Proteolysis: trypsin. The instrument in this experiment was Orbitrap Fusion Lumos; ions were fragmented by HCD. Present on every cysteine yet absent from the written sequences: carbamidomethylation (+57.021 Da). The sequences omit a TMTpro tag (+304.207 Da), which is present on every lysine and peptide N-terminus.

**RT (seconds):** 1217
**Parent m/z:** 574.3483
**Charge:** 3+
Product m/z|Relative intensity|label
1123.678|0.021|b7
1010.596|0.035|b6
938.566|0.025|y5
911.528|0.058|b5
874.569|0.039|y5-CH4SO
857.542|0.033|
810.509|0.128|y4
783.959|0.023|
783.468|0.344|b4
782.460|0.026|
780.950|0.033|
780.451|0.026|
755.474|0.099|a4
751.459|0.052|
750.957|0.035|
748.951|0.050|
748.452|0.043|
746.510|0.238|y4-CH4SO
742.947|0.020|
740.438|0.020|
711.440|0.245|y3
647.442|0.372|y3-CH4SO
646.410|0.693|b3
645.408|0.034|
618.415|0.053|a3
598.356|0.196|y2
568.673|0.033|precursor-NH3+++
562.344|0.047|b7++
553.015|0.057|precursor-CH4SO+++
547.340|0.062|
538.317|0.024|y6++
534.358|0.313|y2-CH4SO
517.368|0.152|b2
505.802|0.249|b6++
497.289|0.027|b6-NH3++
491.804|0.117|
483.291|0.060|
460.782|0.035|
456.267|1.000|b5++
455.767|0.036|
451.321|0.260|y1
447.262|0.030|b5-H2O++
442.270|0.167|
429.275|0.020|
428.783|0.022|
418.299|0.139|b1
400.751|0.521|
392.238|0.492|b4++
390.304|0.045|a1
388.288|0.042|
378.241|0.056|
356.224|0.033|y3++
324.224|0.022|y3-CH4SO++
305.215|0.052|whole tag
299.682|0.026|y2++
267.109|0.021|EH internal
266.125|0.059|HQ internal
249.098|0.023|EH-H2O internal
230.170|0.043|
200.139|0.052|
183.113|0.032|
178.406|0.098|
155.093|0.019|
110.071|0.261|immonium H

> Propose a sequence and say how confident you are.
{"IVEHQVLM(ox)K": 0.99}

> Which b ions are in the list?
b1, b2, b3, b4, b5, b6 and b7.

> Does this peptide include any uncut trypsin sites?
No, none.